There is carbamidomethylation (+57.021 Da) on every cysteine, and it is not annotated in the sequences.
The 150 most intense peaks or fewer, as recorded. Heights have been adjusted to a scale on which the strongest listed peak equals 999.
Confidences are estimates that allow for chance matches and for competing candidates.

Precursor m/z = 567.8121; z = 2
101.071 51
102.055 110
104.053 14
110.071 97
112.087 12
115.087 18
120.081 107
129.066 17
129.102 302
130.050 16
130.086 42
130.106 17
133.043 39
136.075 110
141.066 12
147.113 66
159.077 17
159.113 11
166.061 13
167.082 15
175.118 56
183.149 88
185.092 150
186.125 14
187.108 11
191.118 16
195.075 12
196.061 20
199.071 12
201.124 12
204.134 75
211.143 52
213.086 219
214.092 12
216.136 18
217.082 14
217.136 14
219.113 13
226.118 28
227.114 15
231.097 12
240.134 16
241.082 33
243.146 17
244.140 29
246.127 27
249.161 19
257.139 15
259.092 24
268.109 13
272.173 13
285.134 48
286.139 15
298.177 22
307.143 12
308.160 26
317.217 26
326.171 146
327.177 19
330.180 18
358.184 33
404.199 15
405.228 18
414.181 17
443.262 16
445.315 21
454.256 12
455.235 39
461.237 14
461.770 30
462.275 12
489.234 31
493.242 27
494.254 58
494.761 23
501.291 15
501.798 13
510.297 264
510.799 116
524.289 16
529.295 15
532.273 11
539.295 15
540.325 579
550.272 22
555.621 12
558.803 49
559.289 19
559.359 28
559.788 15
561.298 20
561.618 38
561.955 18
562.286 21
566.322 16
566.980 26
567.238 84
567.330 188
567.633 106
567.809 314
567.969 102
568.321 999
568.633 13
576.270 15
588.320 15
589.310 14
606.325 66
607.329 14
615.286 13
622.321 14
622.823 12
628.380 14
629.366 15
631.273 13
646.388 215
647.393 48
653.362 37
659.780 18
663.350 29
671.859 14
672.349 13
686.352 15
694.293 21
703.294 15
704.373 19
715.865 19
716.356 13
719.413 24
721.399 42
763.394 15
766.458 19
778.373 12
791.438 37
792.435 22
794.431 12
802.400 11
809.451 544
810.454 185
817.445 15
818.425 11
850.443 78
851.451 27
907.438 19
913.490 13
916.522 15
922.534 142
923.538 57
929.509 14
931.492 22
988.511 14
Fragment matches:
mz,ion
129.102,y1-H2O+
130.086,y1-NH3+
130.106,y1-H2O+ isotope
136.075,imm Y
147.113,y1+
183.149,internal PI-CO
185.092,a2+
186.125,y2-H2O+
187.108,y2-NH3+
195.075,b2-H2O+
204.134,y2+
211.143,internal PI
213.086,b2+
214.092,b2+ isotope
243.146,internal NK
298.177,a3+
308.160,b3-H2O+
317.217,y3+
326.171,b3+
327.177,b3+ isotope
405.228,y7++
443.262,internal SNKL
445.315,y4+
461.237,a4+
461.770,y8++
462.275,y8++ isotope
489.234,b4+
493.242,internal YSNK
501.291,y9-H2O++
510.297,y9++
510.799,y9++ isotope
558.803,prec-H2O++
559.359,y5+
567.809,prec++
576.270,b5+
628.380,y6-H2O+
629.366,y6-NH3+
646.388,y6+
647.393,y6+ isotope
791.438,y7-H2O+
792.435,y7-H2O+ isotope
809.451,y7+
810.454,y7+ isotope
922.534,y8+
923.538,y8+ isotope
931.492,b8+
988.511,b9+
Peptide: DPIYSNKLGK, probability 0.99
Error: +1.4 ppm
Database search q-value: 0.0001
Precursor neutral mass: 1133.610 Da
Stretches of unproven order: none

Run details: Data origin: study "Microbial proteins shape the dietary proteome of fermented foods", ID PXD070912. Conditions of this sample: material: tempeh; extract: SDS lysate, S-Trap tryptic peptides. The proteins were cleaved with trypsin. The fragmentation method was HCD, and the measurements were made on Orbitrap Exploris 480.